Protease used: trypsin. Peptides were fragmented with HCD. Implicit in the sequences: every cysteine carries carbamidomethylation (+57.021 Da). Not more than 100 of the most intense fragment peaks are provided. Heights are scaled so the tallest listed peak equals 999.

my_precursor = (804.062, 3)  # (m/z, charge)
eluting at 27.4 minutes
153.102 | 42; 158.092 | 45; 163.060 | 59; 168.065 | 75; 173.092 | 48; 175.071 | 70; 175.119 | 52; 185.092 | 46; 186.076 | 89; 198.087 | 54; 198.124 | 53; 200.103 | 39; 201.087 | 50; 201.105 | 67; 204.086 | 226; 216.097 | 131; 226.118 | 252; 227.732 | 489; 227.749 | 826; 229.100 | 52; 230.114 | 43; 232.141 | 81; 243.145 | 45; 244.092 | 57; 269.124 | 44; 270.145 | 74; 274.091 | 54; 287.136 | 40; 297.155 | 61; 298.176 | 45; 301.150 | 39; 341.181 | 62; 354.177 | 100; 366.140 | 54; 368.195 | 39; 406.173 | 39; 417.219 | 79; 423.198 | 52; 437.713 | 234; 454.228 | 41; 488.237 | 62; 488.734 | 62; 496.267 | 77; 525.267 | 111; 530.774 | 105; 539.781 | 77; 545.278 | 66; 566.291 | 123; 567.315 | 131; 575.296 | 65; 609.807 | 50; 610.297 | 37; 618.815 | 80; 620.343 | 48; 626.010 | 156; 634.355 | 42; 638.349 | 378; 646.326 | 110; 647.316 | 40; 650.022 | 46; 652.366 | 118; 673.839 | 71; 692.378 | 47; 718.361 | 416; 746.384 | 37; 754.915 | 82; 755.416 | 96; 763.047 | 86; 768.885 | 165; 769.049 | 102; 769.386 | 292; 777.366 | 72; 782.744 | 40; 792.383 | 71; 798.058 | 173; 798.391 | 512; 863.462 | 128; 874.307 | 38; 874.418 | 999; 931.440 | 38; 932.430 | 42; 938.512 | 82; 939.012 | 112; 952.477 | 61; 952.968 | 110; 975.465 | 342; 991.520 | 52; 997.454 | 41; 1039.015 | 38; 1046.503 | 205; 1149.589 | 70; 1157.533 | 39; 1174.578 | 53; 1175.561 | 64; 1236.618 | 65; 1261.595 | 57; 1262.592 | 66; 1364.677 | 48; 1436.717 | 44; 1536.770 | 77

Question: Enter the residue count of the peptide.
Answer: It has 24 residues.

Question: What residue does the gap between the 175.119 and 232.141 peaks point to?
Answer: With a residue mass of 57.021, glycine (G) matches the gap of 57.022.

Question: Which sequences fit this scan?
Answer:
* LPSPTAAPQQSASQATPMTQGQGR (prob. 0.98)

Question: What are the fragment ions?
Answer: 158.092: y1-NH3, 175.119: y1, 232.141: y2, 269.124: internal-QSA-H2O, 270.145: internal-PTA, 287.136: internal-QSA, 297.155: internal-APQ, 298.176: b3, 301.150: internal-QAT, 341.181: internal-PTAA, 354.177: internal-PQQ, 368.195: internal-AAPQ, 417.219: y4, 437.713: y8^2+, 454.228: internal-PSPTA, 488.237: y9^2+, 488.734: y9^2+ iso1, 525.267: internal-PSPTAA, 545.278: y5, 566.291: internal-PTAAPQ, 567.315: b6, 620.343: b7-H2O, 638.349: b7, 646.326: y6, 777.366: y7, 798.058: prec-H2O^3+, 798.391: prec-NH3^3+, 863.462: b9, 874.418: y8, 975.465: y9, 991.520: b10, 1046.503: y10, 1149.589: b12, 1157.533: y11-NH3, 1236.618: b13, 1261.595: y12, 1262.592: y12 iso1, 1364.677: b14, 1536.770: b16

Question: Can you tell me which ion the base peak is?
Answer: Peak m/z 874.418 -> y8: the last 8 residues (PMTQGQGR), charge 1+.

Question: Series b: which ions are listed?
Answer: b3, b6, b7, b9, b10, b12, b13, b14 and b16.

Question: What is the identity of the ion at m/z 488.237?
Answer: The ion at m/z 488.237 is y9^2+, corresponding to the last 9 residues (TPMTQGQGR), charge 2+.